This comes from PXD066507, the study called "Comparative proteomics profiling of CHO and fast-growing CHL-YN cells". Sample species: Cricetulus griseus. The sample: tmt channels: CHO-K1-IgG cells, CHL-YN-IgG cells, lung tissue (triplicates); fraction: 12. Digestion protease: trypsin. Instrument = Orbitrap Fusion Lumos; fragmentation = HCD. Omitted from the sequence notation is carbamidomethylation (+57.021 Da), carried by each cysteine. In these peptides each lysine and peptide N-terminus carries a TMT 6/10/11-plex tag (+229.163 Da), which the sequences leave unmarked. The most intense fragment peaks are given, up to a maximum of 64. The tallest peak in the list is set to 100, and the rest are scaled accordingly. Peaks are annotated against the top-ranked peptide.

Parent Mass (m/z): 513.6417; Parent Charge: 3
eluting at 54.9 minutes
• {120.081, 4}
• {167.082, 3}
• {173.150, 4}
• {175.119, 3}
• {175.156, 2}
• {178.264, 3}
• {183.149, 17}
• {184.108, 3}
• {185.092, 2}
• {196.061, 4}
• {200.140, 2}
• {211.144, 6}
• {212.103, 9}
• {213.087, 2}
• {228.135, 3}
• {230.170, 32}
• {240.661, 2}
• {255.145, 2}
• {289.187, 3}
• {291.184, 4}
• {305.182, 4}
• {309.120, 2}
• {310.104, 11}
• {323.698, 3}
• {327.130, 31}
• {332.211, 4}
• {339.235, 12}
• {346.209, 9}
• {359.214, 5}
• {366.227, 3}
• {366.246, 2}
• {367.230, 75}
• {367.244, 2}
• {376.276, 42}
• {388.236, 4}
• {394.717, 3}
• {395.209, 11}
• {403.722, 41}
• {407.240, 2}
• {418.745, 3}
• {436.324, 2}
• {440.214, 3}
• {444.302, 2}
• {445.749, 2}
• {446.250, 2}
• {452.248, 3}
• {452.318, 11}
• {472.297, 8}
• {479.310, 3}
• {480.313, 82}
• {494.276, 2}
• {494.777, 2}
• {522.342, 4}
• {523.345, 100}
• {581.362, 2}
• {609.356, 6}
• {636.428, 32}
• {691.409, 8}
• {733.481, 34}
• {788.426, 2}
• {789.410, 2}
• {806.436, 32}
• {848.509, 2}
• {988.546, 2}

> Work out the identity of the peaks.
mz,ion
120.081,imm F
183.149,int. LP-CO
184.108,int. PN-CO
185.092,int. DP-CO
211.144,int. LP
212.103,int. PN
213.087,int. DP
230.170,whole tag
240.661,b2++
289.187,b3++
327.130,int. PND
339.235,a1+
346.209,b4++
367.230,b1+
367.244,y4++
376.276,y1+
394.717,b5-H2O++
395.209,b5-NH3++
403.722,b5++
440.214,int. LPND
452.248,b6++
452.318,a2+
480.313,b2+
523.345,y2+
636.428,y3+
691.409,b4+
733.481,y4+
788.426,b5-H2O+
789.410,b5-NH3+
806.436,b5+
848.509,y5+

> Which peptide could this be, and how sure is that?
HLPNDPLFK
P(correct): 0.99
Runners-up: -

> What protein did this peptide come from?
Citrate synthase (Cs, A0A9J7F5P3), residues 367 to 375; the same sequence is also encoded elsewhere (other genes: 1).

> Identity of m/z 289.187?
You are looking at b3++ at m/z 289.187, which corresponds to the first 3 residues (HLP), charge 2+.

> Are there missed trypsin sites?
None.